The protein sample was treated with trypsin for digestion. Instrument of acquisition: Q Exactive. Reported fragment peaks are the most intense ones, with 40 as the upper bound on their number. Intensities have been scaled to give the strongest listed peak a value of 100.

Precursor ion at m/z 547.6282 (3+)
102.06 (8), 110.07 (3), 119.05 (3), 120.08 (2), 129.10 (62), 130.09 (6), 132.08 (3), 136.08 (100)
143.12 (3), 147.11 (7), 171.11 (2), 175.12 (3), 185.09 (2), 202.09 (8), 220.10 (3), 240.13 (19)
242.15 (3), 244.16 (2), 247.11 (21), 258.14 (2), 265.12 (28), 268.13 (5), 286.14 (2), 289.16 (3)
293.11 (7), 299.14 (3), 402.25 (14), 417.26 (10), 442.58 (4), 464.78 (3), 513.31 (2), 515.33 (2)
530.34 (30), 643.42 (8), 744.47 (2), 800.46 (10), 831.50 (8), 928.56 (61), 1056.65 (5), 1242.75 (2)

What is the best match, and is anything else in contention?
EYYEKPSTILNRK
Confidence: 99%

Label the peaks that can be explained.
[(102.06, "a1"), (129.10, "y1-H2O"), (130.09, "y1-NH3"), (136.08, "imm Y"), (147.11, "y1"), (185.09, "internal PS"), (240.13, "internal EK-H2O"), (258.14, "internal EK"), (265.12, "a2"), (268.13, "internal PST-H2O"), (286.14, "internal PST"), (293.11, "b2"), (417.26, "y3"), (464.78, "y8(2+)"), (513.31, "y4-NH3"), (530.34, "y4"), (643.42, "y5"), (744.47, "y6"), (831.50, "y7"), (928.56, "y8"), (1056.65, "y9")]

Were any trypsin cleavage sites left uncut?
1, C-terminal to R12.

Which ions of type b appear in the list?
b2.

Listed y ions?
y1, y3, y4, y5, y6, y7, y8 and y9.

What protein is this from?
Small ribosomal subunit protein bS21 (rpsU, A0A0B7H1J9, Treponema phagedenis), residues 36 to 48; number of other genes with the same peptide: 3.